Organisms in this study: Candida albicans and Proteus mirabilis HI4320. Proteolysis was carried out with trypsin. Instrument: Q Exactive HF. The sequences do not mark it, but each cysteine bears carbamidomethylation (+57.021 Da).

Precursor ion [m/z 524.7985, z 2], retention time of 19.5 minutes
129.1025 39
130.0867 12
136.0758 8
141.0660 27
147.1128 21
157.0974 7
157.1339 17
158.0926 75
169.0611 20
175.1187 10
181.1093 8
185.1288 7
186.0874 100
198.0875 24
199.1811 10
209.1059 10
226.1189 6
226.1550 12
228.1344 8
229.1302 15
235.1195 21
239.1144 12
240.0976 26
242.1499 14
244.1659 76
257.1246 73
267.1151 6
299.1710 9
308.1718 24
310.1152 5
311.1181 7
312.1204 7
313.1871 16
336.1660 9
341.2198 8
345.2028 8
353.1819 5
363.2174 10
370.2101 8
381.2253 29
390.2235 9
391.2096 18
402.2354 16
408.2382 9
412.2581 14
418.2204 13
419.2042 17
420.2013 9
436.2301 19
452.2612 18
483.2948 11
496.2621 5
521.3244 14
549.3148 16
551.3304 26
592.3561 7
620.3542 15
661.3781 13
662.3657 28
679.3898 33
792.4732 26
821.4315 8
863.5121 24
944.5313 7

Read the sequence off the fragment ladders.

The precursor is at m/z 524.7985, its charge is 2+, and its neutral mass is 1047.582 Da.

y-ion ladder, read starting at the C-terminus, from H2O plus a proton (19.018):
y1 147.1128: +128.0950 = K
y2 244.1659: +97.0531 = P
y3 381.2253: +137.0594 = H
y4 452.2612: +71.0359 = A
y5 551.3304: +99.0692 = V
y6 679.3898: +128.0594 = Q
y7 792.4732: +113.0834 = L/I
y8 863.5121: +71.0389 = A
Whole peptide (MH+) minus the last y ion: 185.08 = a gap that may be A + N, or G + Q (this step gives no order)

b series, reading in from the N-terminus, initial value a proton (1.007):
b2 186.0874: +185.0801 = a gap that may be A + N, or G + Q (this step gives no order)
b3 257.1246: +71.0372 = A
b4 370.2101: +113.0855 = L/I

Result: <gap 185.0801>ALQVAHPK, incomplete where a mass is shown. L is written for L/I.

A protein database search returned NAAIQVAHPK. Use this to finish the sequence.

185.0801 = NA (calculated 185.080)
The whole peptide comes to 1047.583 Da, against 1047.582 measured.

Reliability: 0.99
Matched peaks: 186.0874 b2, 244.1659 y2, 158.0926 a2, 257.1246 b3, 129.1025 y1-H2O, 679.3898 y6, 381.2253 y3, 662.3657 y6-NH3, 792.4732 y7, 240.0976 b3-NH3, 551.3304 y5, 308.1718 VAH internal, 863.5121 y8, 147.1128 y1, 235.1195 HP internal, 169.0611 b2-NH3, 436.2301 QVAH internal, 452.2612 y4, 157.1339 AI-CO internal, 313.1871 AIQ internal, 229.1302 a3, 242.1499 IQ internal, 412.2581 AIQV internal, 239.1144 b3-H2O, 226.1550 y2-H2O, 130.0867 y1-NH3, 299.1710 QVA internal, 341.2198 IQV internal, 228.1344 QV internal, 370.2101 b4, 185.1288 AI internal, 353.1819 b4-NH3